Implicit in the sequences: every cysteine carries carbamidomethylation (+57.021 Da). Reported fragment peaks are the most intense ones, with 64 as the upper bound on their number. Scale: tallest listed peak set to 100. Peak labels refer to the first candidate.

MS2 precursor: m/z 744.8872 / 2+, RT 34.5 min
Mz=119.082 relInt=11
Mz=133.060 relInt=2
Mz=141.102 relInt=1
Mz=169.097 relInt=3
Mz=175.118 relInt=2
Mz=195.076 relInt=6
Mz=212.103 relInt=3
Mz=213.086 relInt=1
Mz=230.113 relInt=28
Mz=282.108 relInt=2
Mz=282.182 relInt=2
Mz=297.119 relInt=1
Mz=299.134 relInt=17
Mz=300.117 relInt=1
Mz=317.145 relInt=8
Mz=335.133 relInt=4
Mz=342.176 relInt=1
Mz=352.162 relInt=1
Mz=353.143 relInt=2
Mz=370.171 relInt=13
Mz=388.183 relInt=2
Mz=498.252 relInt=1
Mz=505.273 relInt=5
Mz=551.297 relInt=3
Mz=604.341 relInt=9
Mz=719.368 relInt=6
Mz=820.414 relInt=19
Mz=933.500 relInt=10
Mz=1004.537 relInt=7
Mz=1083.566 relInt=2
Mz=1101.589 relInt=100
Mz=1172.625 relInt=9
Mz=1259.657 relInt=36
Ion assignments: 175.12: y1 +R; 505.27: y4 +TQT; 604.34: y5 +V; 719.37: y6 +D; 820.41: y7 +T; 933.50: y8 +L; 1004.54: y9 +A; 1101.59: y10 +P; 551.30: y10^2; 1172.63: y11 +A; 1259.66: y12 +S; 230.11: b2 +TQ; 317.15: b3 +S; 388.18: b4 +A; 212.10: b2-H2O; 213.09: b2-NH3; 299.13: b3-H2O; 300.12: b3-NH3; 370.17: b4-H2O; 141.10: int(AP-CO); 169.10: int(AP); 282.18: int(PAL); 498.25: int(PALTD)
Proposed peptide: TQSAPALTDVTQTR, 0.99
Mods: none
Calculated monoisotopic mass: 1487.7580 Da
Precursor mass error: +1.2 ppm
Matched intensity: 90%
Bonds covered: 10 of 13
Species: Sordaria macrospora
Order not shown by the fragments: T1-Q2, T11-T13

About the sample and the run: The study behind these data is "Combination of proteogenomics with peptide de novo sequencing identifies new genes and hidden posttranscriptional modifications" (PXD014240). Taxonomy: Sordaria macrospora. Experimental condition: strain: R19027 (wild type); genotype: wild type; genome: PRJNA391581; material: mycelium; time: 7 days; medium: BMM liquid medium; method: trypsin digestion, pH 8. The protein sample was treated with trypsin for digestion.